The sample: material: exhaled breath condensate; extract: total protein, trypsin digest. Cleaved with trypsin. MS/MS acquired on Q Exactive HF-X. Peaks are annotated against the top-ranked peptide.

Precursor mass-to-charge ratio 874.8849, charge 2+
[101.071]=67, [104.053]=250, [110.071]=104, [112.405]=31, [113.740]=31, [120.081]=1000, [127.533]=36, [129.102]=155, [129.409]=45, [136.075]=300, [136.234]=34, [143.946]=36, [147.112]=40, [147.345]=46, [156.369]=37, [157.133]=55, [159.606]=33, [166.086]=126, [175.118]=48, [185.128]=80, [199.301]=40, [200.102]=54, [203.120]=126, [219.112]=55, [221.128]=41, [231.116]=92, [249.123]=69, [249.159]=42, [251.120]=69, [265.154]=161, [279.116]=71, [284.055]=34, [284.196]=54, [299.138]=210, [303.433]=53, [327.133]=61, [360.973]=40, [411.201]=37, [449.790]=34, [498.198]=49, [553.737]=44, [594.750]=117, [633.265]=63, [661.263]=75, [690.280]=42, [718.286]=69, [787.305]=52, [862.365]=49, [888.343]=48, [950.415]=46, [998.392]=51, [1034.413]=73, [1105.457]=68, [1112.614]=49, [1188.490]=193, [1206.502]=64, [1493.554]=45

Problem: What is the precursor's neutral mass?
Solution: Subtract 1.00728 from the m/z and multiply the result by 2: 1747.755 Da.

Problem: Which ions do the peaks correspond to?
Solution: 166.086 y1; 265.154 y2; 327.133 b2; 498.198 b5; 661.263 b6; 718.286 b7; 1034.413 b10; 1105.457 b11; 1206.502 b12; 787.305 b8-H2O; 888.343 b9-H2O; 1188.490 b12-H2O; 299.138 a2; 633.265 a6; 200.102 int QA; 203.120 int MV-CO; 221.128 int TF-CO; 231.116 int MV; 249.123 int TF; 251.120 int FM-CO; 279.116 int FM; 101.071 immonium Q; 104.053 immonium M; 120.081 immonium F; 136.075 immonium Y

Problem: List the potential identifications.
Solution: YYGGGYGSTQATFMVF 99%

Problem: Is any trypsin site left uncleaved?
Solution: No, none.